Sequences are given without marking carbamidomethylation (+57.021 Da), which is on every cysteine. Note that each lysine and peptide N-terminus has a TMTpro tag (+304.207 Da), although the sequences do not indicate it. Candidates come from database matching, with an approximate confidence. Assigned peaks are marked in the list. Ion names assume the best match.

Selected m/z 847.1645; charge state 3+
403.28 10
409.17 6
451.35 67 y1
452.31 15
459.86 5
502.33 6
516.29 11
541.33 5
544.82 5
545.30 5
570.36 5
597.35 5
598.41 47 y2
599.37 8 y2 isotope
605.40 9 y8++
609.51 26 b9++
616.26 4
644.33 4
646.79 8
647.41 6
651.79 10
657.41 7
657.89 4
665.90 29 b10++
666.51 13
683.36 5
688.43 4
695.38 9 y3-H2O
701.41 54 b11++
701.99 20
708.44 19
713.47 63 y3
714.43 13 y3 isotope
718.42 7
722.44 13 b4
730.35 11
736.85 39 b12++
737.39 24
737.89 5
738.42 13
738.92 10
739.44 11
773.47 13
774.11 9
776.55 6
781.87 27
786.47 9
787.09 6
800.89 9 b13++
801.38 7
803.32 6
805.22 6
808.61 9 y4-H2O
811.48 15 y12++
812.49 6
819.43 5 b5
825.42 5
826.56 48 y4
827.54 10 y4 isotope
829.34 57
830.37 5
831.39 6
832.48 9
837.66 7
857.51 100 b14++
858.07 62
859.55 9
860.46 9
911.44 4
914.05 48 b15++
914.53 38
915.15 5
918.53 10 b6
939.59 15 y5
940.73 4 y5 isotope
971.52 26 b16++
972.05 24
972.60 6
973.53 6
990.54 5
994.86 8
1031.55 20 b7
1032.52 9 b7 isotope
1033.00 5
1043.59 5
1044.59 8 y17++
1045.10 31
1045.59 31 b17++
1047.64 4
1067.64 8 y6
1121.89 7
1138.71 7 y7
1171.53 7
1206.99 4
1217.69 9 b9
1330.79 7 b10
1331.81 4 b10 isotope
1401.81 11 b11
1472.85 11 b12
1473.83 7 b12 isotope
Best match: FVGNPVLGELAAQLLDFK
ID confidence: 99%
Calculated mass: 2538.4707 Da
Mass error: +0.4 ppm
Source protein: Phytanoyl-CoA dioxygenase (KY5_6964c, A0A291QK82)
Location: 113-130
Residues whose order the peaks leave open: V2-N4, G8-E9

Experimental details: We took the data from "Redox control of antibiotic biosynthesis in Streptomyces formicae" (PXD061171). The biological material was derived from Streptomyces formicae. Recorded for this sample: material: whole-cell biomass; medium: SFM agar; time: 5 days growth. Enzyme used for proteolysis: trypsin. Instrument: Orbitrap Eclipse, CID. The fragment scans are low resolution (about ±0.5 m/z).